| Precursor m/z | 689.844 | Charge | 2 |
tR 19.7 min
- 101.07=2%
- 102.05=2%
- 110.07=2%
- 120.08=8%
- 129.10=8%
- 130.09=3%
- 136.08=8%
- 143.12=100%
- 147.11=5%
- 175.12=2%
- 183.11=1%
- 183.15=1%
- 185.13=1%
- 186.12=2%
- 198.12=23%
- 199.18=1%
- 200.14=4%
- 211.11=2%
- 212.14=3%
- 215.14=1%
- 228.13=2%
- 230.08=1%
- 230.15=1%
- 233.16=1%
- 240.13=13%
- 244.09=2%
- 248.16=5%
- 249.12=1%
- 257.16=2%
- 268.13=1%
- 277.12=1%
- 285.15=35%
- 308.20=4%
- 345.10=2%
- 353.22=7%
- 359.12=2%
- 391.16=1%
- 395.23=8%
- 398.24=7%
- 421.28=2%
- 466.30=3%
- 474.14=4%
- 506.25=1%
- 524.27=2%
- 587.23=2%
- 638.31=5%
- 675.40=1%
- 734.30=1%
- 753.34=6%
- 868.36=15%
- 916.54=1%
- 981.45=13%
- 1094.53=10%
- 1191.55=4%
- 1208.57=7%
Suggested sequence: [+57.0215]-INLLDDNEFTK [0.80] / anything else [0.20]
Precursor neutral mass: 1377.673 Da
Labelled peaks:
102.05	E immonium
120.08	F immonium
129.10	y1-H2O
130.09	y1-NH3
143.12	a1
147.11	y1
200.14	internal NL-CO
228.13	internal NL
230.08	internal DN
230.15	y2-H2O
244.09	internal NE
248.16	y2
249.12	internal FT
257.16	a2
268.13	b2-NH3
277.12	internal EF
285.15	b2
345.10	internal DDN
359.12	internal DNE
391.16	internal NEF
395.23	y3
398.24	b3
474.14	internal DDNE
524.27	y4
638.31	y5
753.34	y6
868.36	y7
981.45	y8
1094.53	y9
1191.55	y10-NH3
1208.57	y10

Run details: The protease here was trypsin. For these measurements the instrument was Q Exactive HF and fragmentation was done by HCD.